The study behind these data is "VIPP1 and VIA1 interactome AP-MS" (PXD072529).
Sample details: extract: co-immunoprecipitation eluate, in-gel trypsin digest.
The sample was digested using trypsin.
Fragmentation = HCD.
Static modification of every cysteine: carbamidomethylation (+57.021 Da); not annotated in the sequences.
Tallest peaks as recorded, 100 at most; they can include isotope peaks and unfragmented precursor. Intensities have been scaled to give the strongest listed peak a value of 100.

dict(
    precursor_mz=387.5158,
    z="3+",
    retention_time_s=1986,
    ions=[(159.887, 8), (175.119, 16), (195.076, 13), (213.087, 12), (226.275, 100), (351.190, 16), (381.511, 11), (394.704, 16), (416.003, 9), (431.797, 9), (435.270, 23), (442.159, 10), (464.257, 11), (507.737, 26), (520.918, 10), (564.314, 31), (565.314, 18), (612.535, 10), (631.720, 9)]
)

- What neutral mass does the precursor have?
  The neutral mass is 1159.526 Da, from (m/z − 1.00728) × 3.

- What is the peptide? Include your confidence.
  QEDSHEFLR
Estimated confidence: 99%
Alternative assignments: nothing close

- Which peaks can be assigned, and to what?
  175.119 is y1, 351.190 is y5++, 381.511 is p-H2O+++, 394.704 is y6++, 435.270 is y3, 442.159 is b4-H2O, 507.737 is y8-H2O++, 564.314 is y4, 565.314 is y4 isotope

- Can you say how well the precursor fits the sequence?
  A theoretical m/z of 387.5159 puts the error at -0.2 ppm.

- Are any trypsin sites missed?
  None.

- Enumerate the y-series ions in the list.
  y1, y3, y4, y5 and y6.